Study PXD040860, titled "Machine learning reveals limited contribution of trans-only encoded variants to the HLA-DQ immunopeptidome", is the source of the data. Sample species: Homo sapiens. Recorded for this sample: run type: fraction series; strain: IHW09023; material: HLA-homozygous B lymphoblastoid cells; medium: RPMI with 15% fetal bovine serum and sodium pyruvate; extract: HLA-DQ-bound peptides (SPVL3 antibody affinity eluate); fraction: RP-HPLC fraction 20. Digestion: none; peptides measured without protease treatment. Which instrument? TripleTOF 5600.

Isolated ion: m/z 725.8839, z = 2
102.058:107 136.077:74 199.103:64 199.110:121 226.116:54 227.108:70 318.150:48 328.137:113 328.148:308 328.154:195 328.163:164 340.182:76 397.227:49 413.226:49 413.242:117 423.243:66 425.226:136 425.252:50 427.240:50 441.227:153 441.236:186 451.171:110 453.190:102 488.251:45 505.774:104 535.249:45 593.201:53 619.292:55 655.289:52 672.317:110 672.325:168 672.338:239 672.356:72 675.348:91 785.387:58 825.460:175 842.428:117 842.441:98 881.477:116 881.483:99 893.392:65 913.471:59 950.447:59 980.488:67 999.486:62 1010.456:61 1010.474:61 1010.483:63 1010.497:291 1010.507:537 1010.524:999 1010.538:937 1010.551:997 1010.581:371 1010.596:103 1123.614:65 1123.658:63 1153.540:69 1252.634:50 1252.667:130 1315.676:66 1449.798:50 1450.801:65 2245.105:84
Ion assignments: 488.25: y4, 672.33: y6, 842.44: y8, 913.47: y9, 1010.52: y10, 505.77: y10 2+, 1123.61: y11, 1252.67: y12, 675.35: y13 2+, 199.11: b2, 328.15: b3, 441.24: b4, 413.24: a4
Hits:
  TPEIPAGLPSPRSE [99%]
PTMs: none
Backbone bonds with an ion: 8 of 13
Neutral mass: 1449.753 Da
Order not fixed by the main ion series: G7-L8, P9-S10, P11-E14